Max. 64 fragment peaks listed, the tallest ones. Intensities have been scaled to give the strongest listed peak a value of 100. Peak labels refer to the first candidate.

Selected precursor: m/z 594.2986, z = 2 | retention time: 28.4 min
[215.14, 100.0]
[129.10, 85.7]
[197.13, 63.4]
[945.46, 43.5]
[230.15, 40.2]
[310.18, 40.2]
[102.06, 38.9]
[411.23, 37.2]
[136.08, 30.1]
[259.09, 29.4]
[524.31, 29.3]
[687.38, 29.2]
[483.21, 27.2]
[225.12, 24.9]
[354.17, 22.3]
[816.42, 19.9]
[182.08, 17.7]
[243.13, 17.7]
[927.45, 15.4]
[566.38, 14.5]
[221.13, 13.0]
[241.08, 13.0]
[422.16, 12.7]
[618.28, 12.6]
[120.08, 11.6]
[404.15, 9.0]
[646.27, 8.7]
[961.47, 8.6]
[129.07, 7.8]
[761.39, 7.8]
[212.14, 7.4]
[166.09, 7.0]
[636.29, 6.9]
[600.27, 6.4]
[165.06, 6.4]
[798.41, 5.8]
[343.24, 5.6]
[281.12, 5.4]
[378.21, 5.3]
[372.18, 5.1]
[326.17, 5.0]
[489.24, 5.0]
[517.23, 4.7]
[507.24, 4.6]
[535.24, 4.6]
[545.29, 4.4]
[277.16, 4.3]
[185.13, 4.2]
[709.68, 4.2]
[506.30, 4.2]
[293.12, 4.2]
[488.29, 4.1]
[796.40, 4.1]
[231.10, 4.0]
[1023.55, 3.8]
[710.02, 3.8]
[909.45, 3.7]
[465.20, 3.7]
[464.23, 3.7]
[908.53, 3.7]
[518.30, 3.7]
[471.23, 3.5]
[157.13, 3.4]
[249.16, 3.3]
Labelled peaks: 102.06 = a1, 136.08 = imm. Y, 182.08 = y1, 212.14 = int TK-H2O, 215.14 = a2, 225.12 = b2-H2O, 230.15 = int TK, 231.10 = int EE-CO, 241.08 = int EE-H2O, 243.13 = b2, 249.16 = int YL-CO, 259.09 = int EE, 277.16 = int YL, 293.12 = int EY, 310.18 = y2, 343.24 = int LTK, 354.17 = b3-H2O, 372.18 = b3, 378.21 = int YLT, 404.15 = int EEY-H2O, 411.23 = y3, 422.16 = int EEY, 464.23 = y7-H2O++, 483.21 = b4-H2O, 506.30 = y4-H2O, 507.24 = int EYLT, 524.31 = y4, 535.24 = int IEEY, 646.27 = b5-H2O, 687.38 = y5, 798.41 = y6-H2O, 816.42 = y6, 927.45 = y7-H2O, 945.46 = y7
Proposed peptide: EIEEYLTKY
Certainty: 80%
Competing matches: ELEEYLTKY 20%
Observed mass: 1186.583 Da

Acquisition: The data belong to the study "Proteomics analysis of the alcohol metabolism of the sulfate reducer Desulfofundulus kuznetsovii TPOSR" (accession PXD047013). The sample derives from Desulfofundulus sp. TPOSR. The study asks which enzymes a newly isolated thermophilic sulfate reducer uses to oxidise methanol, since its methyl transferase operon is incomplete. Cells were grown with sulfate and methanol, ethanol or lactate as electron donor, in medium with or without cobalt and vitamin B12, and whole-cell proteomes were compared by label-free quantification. The sample: strain: TPOSR (DSM 110707); genome: GCF_011393055.1; material: cells; time: mid-exponential phase. Proteolysis: trypsin. The peptide ions were fragmented by HCD; the mass spectrometer was Orbitrap Exploris 480.